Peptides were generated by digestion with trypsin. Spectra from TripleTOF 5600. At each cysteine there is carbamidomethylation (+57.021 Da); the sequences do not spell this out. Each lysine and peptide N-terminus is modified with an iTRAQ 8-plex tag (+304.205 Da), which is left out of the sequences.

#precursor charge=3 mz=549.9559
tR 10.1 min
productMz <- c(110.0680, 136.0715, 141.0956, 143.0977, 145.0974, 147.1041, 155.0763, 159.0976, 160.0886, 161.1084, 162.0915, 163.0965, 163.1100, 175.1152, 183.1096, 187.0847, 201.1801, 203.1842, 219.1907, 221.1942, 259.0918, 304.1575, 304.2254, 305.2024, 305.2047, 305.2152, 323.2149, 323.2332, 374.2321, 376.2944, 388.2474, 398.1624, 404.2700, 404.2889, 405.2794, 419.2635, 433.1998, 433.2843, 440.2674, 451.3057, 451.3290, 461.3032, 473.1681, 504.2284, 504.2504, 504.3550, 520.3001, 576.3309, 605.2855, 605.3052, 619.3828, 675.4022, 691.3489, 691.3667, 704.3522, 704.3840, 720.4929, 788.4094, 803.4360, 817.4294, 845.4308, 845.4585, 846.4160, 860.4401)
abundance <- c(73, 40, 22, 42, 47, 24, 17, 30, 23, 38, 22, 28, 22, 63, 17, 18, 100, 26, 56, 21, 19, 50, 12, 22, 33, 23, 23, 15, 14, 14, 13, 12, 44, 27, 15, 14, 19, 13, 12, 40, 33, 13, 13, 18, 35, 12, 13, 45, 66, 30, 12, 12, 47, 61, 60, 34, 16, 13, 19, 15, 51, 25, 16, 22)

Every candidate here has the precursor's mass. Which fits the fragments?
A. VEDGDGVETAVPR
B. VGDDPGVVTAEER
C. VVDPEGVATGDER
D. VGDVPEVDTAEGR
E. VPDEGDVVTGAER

Answer: B

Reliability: secure
Assigned peaks: 605.2855 [y5+]; 704.3522 [y6+]; 845.4308 [b6+]; 304.1575 [y2+]; 691.3489 [b4+]; 576.3309 [b3+]; 504.2504 [y4+]; 404.2889 [b1+]; 305.2152 [intact tag]; 860.4401 [y8+]; 433.1998 [y3+]; 803.4360 [y7+]; 461.3032 [b2+]; 788.4094 [b5+]